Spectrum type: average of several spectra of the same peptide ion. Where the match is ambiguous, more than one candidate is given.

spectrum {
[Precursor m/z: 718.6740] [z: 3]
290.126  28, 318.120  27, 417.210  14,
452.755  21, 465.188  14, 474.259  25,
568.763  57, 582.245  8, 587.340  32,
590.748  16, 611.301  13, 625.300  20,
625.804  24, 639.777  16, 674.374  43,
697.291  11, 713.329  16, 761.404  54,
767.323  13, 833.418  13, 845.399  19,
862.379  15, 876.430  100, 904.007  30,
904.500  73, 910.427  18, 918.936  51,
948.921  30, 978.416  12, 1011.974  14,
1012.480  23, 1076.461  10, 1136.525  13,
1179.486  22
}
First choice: MWFVGHGYSNVDSSLELGR (confidence 99%)
Formula: C96H140N26O29S
Calculated monoisotopic mass: 2153.0000 Da
Bonds covered: 10 of 18
Order not fixed by the main ion series: V4-Y8, S9-N10, E16-R19
Annotated peaks:
290.13  a(2)+
318.12  b(2)+
465.19  b(3)+
474.26  y(4)+
587.34  y(5)+
639.78  b(11)++
674.37  y(6)+
697.29  b(12)++
761.40  y(7)+
845.40  y(16)++
876.43  y(8)+
910.43  y(17)-NH3++
918.94  y(17)++
978.42  b(8)+
1011.97  y(18)++
1012.48  y(18)++ 13C
1179.49  b(10)+

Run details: Source organism: Zea mays. Peptides were fragmented with CID.